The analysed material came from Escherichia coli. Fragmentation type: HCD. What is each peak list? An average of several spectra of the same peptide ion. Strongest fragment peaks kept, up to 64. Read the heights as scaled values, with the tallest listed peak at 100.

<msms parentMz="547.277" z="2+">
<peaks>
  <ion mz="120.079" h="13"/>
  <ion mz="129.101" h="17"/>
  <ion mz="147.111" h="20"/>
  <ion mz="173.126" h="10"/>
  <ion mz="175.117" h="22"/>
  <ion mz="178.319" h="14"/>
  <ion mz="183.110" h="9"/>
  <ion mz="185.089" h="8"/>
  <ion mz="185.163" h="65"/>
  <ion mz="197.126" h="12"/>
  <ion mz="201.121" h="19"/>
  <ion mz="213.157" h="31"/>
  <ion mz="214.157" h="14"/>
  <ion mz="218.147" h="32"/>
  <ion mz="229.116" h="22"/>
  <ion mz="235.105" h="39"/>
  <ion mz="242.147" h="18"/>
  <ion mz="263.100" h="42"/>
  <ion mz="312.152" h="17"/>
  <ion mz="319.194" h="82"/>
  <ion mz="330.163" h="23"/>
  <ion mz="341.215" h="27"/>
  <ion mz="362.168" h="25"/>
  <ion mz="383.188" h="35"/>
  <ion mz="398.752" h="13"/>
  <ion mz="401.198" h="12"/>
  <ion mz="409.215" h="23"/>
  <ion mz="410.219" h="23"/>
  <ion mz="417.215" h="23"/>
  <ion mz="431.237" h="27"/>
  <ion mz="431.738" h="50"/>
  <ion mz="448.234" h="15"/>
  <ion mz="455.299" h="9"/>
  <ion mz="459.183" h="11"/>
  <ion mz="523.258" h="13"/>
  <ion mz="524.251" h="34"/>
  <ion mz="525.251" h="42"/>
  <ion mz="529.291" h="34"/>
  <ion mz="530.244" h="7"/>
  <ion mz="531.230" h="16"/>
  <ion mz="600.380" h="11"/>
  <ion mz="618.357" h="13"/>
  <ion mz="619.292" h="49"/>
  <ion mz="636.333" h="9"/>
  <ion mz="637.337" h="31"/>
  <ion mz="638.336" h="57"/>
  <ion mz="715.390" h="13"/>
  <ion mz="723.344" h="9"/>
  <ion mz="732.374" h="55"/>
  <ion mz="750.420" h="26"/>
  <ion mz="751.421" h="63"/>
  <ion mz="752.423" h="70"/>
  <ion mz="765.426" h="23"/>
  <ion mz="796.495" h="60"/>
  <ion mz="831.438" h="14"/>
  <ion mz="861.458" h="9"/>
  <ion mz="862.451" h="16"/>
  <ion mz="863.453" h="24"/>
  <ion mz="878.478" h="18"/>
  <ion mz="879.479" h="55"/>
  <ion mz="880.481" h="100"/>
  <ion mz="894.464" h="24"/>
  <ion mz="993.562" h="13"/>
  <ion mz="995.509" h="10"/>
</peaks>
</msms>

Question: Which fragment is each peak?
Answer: 175.117 (y1 +R), 417.215 (y4 +GQG), 619.292 (y6 +AM), 732.374 (y7 +L), 831.438 (y8 +V), 263.100 (b2 +DF), 362.168 (b3 +V), 531.230 (y5-NH3), 235.105 (a2), 120.079 (imm(F))

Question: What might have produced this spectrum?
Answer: DFVLAMGQGR, high

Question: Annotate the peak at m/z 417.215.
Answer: m/z 417.215 is due to y4, that is, the last 4 residues (GQGR), charge 1+.